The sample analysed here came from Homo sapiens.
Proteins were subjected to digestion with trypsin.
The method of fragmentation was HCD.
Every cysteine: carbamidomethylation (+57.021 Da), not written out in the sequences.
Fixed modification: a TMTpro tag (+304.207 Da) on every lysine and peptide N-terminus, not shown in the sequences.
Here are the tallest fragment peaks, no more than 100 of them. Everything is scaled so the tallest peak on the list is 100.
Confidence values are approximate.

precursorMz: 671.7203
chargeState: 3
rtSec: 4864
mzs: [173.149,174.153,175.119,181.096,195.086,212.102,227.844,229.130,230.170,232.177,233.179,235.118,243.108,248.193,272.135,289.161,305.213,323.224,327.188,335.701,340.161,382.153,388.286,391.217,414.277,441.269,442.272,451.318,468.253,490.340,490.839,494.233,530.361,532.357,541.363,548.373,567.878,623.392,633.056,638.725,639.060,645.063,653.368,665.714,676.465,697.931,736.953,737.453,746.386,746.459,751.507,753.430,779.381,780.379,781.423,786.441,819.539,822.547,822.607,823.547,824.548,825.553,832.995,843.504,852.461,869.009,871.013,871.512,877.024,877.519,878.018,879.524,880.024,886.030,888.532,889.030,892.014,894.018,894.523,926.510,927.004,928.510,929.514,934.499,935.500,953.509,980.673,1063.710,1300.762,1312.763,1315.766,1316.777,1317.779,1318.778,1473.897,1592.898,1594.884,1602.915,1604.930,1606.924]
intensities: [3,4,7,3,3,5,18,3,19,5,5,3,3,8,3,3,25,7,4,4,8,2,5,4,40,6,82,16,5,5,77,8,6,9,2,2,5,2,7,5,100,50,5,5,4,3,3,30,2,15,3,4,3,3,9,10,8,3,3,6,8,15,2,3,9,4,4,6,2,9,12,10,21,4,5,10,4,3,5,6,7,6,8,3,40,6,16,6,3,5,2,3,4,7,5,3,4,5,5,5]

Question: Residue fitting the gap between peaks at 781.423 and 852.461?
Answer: Gap: 71.038 | Match: alanine (A) | Residue mass: 71.037

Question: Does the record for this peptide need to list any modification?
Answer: Yes, it bears phosphorylation on T6.

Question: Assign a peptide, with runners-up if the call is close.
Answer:
1. HPNQAT[+79.9663]PKK (prob. 0.99)

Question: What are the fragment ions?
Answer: p-H3PO4+++ at 639.060, b1 at 442.272, y3++ at 490.839, a1 at 414.277, b6-H3PO4 at 935.500, y8-H3PO4++ at 737.453, tag ion at 305.213, y1 at 451.318, y3 at 980.673, y8++ at 786.441, y4-H3PO4++ at 532.357, b5 at 852.461, b4 at 781.423, internal PNQ at 340.161, internal PK at 530.361, y4-H3PO4 at 1063.710, b6-H3PO4++ at 468.253, internal PN at 212.102, y8-H3PO4 at 1473.897, y5-H3PO4++ at 567.878, p-H2O+++ at 665.714, b3 at 653.368, b4++ at 391.217, b3++ at 327.188, a4 at 753.430, internal NQ at 243.108